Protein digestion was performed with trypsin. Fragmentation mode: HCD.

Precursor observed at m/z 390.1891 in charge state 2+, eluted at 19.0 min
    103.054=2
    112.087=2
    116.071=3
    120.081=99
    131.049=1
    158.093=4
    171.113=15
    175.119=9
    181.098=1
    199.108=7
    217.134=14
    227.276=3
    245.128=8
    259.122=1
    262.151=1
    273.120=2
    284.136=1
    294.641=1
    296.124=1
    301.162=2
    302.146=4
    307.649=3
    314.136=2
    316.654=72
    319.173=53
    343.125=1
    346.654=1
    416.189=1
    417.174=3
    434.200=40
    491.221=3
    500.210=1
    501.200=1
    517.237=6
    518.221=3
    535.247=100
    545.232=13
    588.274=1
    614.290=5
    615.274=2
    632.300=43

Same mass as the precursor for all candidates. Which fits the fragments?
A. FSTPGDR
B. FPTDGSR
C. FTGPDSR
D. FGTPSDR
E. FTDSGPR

Candidate B. Ion types: b and y; matched: 3 for A, 9 for B, 5 for C, 3 for D and 3 for E.

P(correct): 0.99
Peaks accounted for: 112.087 R-NH3 immonium | 120.081 F immonium | 158.093 y1-NH3 | 171.113 int(PT-CO) | 175.119 y1 | 181.098 int(PT-H2O) | 199.108 int(PT) | 217.134 a2 | 245.128 b2 | 259.122 y5-H2O^2 | 262.151 y2 | 296.124 int(PTD-H2O) | 301.162 y3-H2O | 302.146 y3-NH3 | 307.649 y6-H2O^2 | 314.136 int(PTD) | 316.654 y6^2 | 319.173 y3 | 416.189 y4-H2O | 417.174 y4-NH3 | 434.200 y4 | 500.210 b5-H2O | 517.237 y5-H2O | 518.221 b5 | 535.247 y5 | 614.290 y6-H2O | 615.274 y6-NH3 | 632.300 y6